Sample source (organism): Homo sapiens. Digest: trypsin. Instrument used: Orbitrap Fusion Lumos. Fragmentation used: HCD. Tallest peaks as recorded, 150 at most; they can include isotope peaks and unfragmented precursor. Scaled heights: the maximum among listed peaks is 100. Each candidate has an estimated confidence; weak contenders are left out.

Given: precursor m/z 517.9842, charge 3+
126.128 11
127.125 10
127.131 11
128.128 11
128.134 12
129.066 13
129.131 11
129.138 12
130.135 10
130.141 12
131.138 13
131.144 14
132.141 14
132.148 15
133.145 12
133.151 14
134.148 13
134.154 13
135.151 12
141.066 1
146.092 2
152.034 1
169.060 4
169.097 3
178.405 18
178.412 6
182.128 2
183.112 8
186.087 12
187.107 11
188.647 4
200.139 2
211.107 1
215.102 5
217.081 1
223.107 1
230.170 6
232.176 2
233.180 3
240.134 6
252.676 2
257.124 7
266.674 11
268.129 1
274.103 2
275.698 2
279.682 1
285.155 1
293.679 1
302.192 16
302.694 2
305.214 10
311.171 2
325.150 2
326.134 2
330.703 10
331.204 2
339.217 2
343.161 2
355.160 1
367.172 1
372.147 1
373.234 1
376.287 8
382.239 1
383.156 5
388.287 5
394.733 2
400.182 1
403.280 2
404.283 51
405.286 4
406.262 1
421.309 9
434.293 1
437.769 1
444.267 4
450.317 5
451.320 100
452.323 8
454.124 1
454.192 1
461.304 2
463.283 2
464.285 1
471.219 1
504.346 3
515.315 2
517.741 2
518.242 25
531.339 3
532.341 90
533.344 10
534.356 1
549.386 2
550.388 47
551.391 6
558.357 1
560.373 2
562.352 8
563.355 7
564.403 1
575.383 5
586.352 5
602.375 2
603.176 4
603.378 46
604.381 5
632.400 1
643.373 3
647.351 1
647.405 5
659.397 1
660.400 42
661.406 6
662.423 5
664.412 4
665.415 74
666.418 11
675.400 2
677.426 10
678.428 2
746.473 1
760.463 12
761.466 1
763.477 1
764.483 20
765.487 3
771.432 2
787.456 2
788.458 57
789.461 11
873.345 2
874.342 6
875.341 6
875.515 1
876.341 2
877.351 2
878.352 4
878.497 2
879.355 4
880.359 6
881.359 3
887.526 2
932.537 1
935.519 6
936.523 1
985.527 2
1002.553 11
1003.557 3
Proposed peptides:
#1 [+304.2071]-VQAGQVDVK[+304.2071]	99%
Molecular formula: C56[13C]14H120N14[15N]4O20
Monoisotopic mass: 1550.9277 Da
Precursor error: +2.0 ppm
Matched intensity: 76%
Cleavages seen: 8 of 8
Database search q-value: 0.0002
Organism: Homo sapiens
Order not shown by the fragments: none
Ions assigned: 451.320 [y1], 550.388 [y2], 275.698 [y2 2+], 665.415 [y3], 764.483 [y4], 404.283 [b1], 532.341 [b2], 603.378 [b3], 660.400 [b4], 788.458 [b5], 887.526 [b6], 1002.553 [b7], 434.293 [y1-NH3], 647.405 [y3-H2O], 746.473 [y4-H2O], 875.515 [y5-NH3], 437.769 [y5-H2O 2+], 932.537 [y6-NH3], 515.315 [b2-NH3], 586.352 [b3-NH3], 643.373 [b4-NH3], 771.432 [b5-NH3], 985.527 [b7-NH3], 376.287 [a1], 504.346 [a2], 575.383 [a3], 632.400 [a4], 760.463 [a5], 129.066 [int. AG], 186.087 [int. GQ], 187.107 [int. VD-CO], 215.102 [int. VD], 257.124 [int. QAG], 285.155 [int. GQV], 343.161 [int. QVD], 400.182 [int. GQVD], 305.214 [intact tag], 126.128 [tag reporter], 127.125 [tag reporter], 127.131 [tag reporter], 128.128 [tag reporter], 128.134 [tag reporter], 129.131 [tag reporter], 129.138 [tag reporter], 130.135 [tag reporter], 130.141 [tag reporter], 131.138 [tag reporter], 131.144 [tag reporter], 132.141 [tag reporter], 132.148 [tag reporter], 133.145 [tag reporter], 133.151 [tag reporter], 134.148 [tag reporter], 134.154 [tag reporter], 135.151 [tag reporter], 405.286 [b1 M+1], 452.323 [y1 M+1], 533.344 [b2 M+1], 551.391 [y2 M+1], 604.381 [b3 M+1], 661.406 [b4 M+1], 666.418 [y3 M+1], 761.466 [a5 M+1], 765.487 [y4 M+1], 789.461 [b5 M+1], 1003.557 [b7 M+1]